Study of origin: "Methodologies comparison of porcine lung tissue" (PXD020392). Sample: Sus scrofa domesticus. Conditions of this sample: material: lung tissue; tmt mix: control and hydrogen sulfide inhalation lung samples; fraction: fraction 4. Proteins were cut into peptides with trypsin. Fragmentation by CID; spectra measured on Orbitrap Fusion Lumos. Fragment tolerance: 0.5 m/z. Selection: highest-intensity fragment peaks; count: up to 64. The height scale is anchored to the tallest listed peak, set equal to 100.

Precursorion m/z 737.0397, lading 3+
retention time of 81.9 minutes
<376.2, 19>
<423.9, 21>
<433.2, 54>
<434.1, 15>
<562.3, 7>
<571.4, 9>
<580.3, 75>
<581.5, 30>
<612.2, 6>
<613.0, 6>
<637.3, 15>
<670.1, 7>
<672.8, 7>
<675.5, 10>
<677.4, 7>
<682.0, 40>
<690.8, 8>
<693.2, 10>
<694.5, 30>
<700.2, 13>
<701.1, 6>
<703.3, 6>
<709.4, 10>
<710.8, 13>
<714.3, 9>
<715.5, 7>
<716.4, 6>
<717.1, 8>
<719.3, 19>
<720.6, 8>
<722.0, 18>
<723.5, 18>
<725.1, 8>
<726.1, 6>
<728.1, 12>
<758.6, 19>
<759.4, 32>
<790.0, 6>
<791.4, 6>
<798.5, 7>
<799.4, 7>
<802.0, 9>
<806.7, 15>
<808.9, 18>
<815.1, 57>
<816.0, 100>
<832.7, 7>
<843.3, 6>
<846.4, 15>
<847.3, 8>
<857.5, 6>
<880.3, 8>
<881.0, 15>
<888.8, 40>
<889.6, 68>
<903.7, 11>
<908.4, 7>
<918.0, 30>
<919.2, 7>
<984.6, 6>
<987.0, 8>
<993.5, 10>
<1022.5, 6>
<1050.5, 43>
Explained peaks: 376.2 -> y1, 433.2 -> y2, 434.1 -> y2 iso1, 562.3 -> y3-H2O, 580.3 -> y3, 637.3 -> b9 2+, 815.1 -> b12 2+, 888.8 -> b13 2+, 908.4 -> b14-H2O 2+
Putative peptide: (tmt)-ESYLSDSDFQDIFGK(tmt)
Probability correct: 0.99
Mods: a TMT 6/10/11-plex tag on the N-terminus and a TMT 6/10/11-plex tag on K15 | Chemical formula: C94[13C]8H151N19[15N]2O33 | Backbone bonds with an ion: 4 of 14 | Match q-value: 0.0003 | Precursor neutral mass: 2208.097 Da | Residues the ladder does not order: E1-F9, Q10-I12